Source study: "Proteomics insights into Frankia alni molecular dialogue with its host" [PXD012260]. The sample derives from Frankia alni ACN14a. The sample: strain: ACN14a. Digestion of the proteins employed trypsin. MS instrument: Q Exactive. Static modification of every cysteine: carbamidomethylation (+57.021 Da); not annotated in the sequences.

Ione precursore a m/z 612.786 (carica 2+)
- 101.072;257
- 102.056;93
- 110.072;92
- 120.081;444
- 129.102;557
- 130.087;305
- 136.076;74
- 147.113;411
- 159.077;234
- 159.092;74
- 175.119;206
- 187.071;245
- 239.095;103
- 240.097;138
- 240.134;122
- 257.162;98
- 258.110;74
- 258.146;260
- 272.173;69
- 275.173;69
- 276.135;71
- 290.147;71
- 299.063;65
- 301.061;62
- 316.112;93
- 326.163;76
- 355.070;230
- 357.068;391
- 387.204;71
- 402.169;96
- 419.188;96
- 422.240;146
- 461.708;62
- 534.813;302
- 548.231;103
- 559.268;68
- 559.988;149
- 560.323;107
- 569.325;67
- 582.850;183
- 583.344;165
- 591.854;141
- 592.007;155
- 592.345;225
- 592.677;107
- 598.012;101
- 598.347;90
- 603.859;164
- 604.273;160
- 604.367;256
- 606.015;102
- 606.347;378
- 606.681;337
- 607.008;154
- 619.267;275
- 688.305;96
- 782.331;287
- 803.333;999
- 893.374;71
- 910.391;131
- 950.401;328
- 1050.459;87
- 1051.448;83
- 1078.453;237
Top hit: WRSEEDFQK
Assignment confidence: secure
Elemental formula: C54H77N15O18; Theoretical neutral mass: 1223.5571 Da; Matched intensity: 42%; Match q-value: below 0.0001; From protein: PE-PGRS family protein PE_PGRS54 (FRAAL6064, Q0RCY6); Location: 90-98
What each peak is: 147.113 = y1; 275.173 = y2; 422.240 = y3; 559.268 = b4; 688.305 = b5; 803.333 = b6; 402.169 = b6^2; 950.401 = b7; 1078.453 = b8; 129.102 = y1-18; 130.087 = y1-17; 257.162 = y2-18; 258.146 = y2-17; 326.163 = b2-17; 1050.459 = a8; 604.273 = precursor-17^2; 101.072 = imm(Q); 102.056 = imm(E); 120.081 = imm(F); 159.092 = imm(W)